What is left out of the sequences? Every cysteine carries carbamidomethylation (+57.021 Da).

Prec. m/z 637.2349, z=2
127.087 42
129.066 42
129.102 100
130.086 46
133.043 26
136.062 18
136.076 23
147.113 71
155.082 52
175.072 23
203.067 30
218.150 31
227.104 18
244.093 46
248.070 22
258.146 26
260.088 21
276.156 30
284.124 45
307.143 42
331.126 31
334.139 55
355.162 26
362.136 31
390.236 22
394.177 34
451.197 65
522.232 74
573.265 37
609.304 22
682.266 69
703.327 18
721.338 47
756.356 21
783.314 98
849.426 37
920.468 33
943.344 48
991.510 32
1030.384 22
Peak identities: y1 +K (147.113), y2 +C (307.143), y3 +S (394.177), y4 +G (451.197), y5 +A (522.232), y6 +C (682.266), y7 +T (783.314), y8 +C (943.344), y9 +S (1030.384), b2 +AG (129.066), b3 +D (244.093), b4 +S (331.126), y1-H2O (129.102), y1-NH3 (130.086), int. DS-CO (175.072), int. DS (203.067), int. SC (248.070), int. GDS (260.088), imm. C(cam) (133.043)
Leading candidate: AGDSCTCAGSCK, probability 99%
Modified residues: only the fixed ones
Chemical formula: C45H76N16O21S3
Calculated monoisotopic mass: 1272.4533 Da
Precursor error: +1.5 ppm
Backbone bonds with an ion: 10 of 11
Protein: Metallothionein-2 (MT2A, P02795)
Location: 9-20
Taxon: Homo sapiens
Neutral mass: 1272.455 Da
Residues whose order the peaks leave open: A1-G2

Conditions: Sample species: Homo sapiens. Conditions of this sample: clinical group: histologically normal; time: fetal; material: liver; extract: basic reversed-phase peptide fractionation; method: basic reversed-phase fractionation, LTQ Orbitrap Elite; fraction: 15. Fragmentation type: HCD.